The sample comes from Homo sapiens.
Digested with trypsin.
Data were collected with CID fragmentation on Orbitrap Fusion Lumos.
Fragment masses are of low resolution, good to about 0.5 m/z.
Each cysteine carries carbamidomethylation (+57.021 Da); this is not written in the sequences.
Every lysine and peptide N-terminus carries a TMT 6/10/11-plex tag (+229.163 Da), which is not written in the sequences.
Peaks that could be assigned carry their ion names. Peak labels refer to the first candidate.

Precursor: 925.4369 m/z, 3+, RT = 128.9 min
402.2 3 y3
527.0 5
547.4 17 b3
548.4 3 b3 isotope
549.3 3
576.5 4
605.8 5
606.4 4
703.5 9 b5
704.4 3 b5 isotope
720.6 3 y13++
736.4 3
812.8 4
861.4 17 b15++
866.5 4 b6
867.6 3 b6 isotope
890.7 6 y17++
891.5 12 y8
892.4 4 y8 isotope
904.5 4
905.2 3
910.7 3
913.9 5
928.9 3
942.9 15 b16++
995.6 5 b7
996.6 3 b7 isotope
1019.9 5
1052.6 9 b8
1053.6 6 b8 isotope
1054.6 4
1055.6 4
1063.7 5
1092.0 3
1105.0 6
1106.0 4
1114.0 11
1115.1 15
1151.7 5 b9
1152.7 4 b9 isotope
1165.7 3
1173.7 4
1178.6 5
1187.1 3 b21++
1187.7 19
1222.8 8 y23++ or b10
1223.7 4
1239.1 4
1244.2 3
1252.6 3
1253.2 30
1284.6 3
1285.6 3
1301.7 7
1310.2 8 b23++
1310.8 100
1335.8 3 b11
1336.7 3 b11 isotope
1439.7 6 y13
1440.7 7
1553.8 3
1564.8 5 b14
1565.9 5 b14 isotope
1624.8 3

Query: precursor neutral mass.
Computed: 2773.289 Da. Method: (m/z − 1.00728) × 3.

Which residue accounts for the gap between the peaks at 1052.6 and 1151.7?
The interval measures 99.1 and matches valine (V), residue mass 99.1.

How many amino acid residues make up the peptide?
A total of 24 residues.

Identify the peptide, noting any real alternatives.
1. TTDGVYEGVAIGGDRYPGSTFMDH (99%)

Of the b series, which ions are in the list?
b3, b5, b6, b7, b8, b9, b11, b14, b15, b16, b21 and b23.